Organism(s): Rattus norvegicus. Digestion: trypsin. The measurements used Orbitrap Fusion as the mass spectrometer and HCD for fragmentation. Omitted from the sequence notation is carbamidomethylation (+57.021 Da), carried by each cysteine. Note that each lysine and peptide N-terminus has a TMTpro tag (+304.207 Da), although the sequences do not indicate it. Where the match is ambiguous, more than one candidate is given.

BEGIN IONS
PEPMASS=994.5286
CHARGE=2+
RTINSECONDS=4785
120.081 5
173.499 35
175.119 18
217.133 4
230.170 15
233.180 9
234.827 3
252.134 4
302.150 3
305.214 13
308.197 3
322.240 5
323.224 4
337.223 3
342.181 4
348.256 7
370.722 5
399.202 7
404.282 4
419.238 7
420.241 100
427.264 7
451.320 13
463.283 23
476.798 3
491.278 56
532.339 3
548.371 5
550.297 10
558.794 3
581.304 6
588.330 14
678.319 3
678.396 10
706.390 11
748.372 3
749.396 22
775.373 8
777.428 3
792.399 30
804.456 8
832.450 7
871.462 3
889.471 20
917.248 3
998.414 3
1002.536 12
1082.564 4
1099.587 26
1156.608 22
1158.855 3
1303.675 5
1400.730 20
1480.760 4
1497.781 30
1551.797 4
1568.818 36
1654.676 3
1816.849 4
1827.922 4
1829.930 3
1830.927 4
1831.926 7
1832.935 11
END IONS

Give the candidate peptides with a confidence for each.
DAPPFGPPIPNGTTFR
Confidence in the match: confident
Runners-up: none

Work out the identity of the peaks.
120.081: imm. F
175.119: y1
252.134: int GPP
302.150: int PFG
305.214: whole tag
308.197: int PPI
342.181: int PPF
399.202: int PPFG
420.241: b1
463.283: a2
491.278: b2
550.297: y10^2
581.304: y5
588.330: b3
678.319: y6-NH3
749.396: y14^2
775.373: y7-NH3
792.399: y7
804.456: a5
832.450: b5
871.462: b6-H2O
889.471: b6
1002.536: y9
1082.564: y10-NH3
1099.587: y10
1156.608: y11
1303.675: y12
1400.730: y13
1480.760: y14-NH3
1497.781: y14
1551.797: y15-NH3
1568.818: y15

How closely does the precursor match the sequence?
The expected m/z is 994.5317, making the error -3.1 ppm.

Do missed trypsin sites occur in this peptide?
None present.